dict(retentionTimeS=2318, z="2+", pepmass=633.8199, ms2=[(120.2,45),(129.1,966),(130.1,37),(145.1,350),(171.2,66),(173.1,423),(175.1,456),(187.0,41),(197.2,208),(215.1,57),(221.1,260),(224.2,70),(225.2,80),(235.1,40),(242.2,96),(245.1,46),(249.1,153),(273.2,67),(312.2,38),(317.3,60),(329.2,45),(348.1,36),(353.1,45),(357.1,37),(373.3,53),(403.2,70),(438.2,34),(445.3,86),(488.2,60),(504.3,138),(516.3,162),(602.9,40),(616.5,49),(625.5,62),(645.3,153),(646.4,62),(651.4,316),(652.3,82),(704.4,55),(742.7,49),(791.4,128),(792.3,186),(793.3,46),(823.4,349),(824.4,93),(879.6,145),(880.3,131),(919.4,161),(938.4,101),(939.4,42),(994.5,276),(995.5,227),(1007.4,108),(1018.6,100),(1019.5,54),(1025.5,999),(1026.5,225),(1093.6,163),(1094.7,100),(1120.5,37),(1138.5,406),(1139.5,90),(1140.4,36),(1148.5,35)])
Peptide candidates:
  KLSDGDFTLDR, probability 99%
Modified residues: none
Elemental formula: C54H87N15O20
Calculated mass: 1265.6252 Da
Error: +0.1 ppm
Explained intensity: 42%
From protein: Electron transfer flavoprotein subunit beta (etfB, I7G6A9)
Location: 19-29
Residues whose order the peaks leave open: G5-D6, L9-D10
Peak annotations:
1025.5,y9
175.1,y1
1138.5,y10
823.4,y7
651.4,y5
1026.5,y9+i
504.3,y4
1007.4,y9-H2O
938.4,y8
242.2,b2
824.4,y7+i
1139.5,y10+i
652.3,y5+i
225.2,b2-NH3
403.2,y3
224.2,b2-H2O
273.2,y2-NH3
329.2,b3
120.2,F immonium
939.4,y8+i
312.2,b3-NH3
1120.5,y10-H2O

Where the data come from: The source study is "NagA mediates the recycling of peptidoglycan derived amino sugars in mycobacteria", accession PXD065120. The sample material stems from Mycolicibacterium smegmatis. Sample conditions: material: whole cells; medium: Middlebrook 7H9; time: mid-exponential phase (OD600 0.8); genotype: nagA deletion mutant. Protein digestion was performed with trypsin. Acquisition instrument: Orbitrap Fusion. Low-resolution MS/MS; allow 0.5 m/z on fragment masses.